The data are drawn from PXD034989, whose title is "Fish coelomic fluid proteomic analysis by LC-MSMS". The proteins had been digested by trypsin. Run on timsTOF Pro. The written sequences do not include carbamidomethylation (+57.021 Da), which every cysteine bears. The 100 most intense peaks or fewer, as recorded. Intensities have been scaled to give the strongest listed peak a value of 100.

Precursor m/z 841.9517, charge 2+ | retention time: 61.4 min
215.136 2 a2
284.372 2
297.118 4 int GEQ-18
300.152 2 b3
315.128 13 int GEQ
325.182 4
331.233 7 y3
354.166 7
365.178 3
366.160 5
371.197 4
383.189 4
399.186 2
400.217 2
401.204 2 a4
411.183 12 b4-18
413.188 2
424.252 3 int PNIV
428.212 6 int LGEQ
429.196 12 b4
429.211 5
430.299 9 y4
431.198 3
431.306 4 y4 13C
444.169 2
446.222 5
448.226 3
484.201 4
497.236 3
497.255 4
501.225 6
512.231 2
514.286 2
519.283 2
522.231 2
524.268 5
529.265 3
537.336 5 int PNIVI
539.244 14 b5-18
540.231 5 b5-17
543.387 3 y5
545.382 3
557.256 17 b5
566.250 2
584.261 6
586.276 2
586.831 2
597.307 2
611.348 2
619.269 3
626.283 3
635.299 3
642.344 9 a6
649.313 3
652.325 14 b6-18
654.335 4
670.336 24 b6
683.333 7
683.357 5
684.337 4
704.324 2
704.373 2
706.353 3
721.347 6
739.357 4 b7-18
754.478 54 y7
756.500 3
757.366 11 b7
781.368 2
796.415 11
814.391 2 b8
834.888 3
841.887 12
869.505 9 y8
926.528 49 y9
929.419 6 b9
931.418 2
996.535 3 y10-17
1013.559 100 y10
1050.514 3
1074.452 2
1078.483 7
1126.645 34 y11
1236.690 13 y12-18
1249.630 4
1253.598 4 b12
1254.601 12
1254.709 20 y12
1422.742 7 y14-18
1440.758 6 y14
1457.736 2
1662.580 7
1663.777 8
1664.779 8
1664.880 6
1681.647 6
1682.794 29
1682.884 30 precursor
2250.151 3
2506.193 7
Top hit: ELGEQLSGDPNIVIAK
Conf.: near certain
Modified residues: none
Formula: C73H123N19O26
Calculated mass: 1681.8887 Da
Explained intensity: 65%
Backbone bonds with an ion: 11 of 15
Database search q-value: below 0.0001
Measured neutral mass: 1681.889 Da
Residues whose order the peaks leave open: E1-L2, P10-N11, I14-K16